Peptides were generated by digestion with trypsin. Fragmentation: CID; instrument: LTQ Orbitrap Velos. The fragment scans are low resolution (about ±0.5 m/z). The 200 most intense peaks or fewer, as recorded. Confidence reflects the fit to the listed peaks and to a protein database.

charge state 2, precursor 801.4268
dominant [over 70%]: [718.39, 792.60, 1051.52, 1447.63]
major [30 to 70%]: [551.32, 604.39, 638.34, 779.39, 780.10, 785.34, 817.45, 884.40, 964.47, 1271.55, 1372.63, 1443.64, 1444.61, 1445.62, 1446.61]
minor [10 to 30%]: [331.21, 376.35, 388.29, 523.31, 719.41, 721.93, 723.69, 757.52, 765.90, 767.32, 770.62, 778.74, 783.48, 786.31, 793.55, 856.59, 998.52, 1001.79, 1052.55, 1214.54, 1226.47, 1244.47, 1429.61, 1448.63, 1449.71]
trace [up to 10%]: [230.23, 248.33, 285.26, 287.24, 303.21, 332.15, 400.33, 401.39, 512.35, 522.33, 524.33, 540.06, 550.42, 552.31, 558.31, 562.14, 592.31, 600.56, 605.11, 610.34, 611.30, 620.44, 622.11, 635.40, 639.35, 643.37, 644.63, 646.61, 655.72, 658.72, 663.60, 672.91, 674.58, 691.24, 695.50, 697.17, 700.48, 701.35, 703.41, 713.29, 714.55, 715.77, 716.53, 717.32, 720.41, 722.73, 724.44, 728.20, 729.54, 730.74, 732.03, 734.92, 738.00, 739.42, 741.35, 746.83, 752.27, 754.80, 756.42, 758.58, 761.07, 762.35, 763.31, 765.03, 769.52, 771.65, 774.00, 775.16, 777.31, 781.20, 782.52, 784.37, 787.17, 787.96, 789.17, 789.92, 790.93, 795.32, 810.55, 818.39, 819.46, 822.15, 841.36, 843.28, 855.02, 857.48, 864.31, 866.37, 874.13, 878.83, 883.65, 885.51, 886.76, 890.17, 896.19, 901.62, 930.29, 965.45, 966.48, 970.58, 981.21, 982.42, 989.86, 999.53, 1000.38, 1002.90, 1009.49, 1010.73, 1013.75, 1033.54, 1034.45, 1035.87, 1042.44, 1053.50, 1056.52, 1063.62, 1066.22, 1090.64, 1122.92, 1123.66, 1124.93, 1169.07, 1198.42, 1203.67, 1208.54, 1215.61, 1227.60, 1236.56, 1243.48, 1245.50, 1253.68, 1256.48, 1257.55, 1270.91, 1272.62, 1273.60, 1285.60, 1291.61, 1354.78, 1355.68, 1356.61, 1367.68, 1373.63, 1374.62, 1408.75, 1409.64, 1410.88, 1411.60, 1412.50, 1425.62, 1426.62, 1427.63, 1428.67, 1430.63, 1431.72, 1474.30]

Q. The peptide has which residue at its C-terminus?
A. K = lysine.

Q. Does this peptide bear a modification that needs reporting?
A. Yes. Modification(s): a TMT 6/10/11-plex tag on the N-terminus, N-ethylmaleimide on C8 and a TMT 6/10/11-plex tag on K9.

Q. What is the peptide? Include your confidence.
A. (tmt)-TGYSFVNC(nem)K(tmt), 99%

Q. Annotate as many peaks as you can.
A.
- 792.60: precursor-H2O++
- 718.39: y3
- 1051.52: y6
- 1271.55: y8
- 884.40: b6
- 964.47: y5
- 785.34: b5
- 551.32: b3
- 817.45: y4
- 638.34: b4
- 604.39: y2
- 998.52: b7
- 523.31: a3
- 786.31: b5 isotope
- 1214.54: y7
- 388.29: b2
- 1226.47: b8
- 767.32: b5-H2O
- 331.21: b1
- 1052.55: y6 isotope
- 719.41: y3 isotope
- 376.35: y1
- 1272.62: y8 isotope
- 885.51: b6 isotope
- 999.53: b7 isotope
- 965.45: y5 isotope
- 701.35: y3-NH3
- 303.21: a1
- 639.35: b4 isotope
- 552.31: b3 isotope
- 818.39: y4 isotope
- 1227.60: b8 isotope
- 1215.61: y7 isotope
- 1033.54: y6-H2O

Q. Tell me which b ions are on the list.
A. b1, b2, b3, b4, b5, b6, b7 and b8.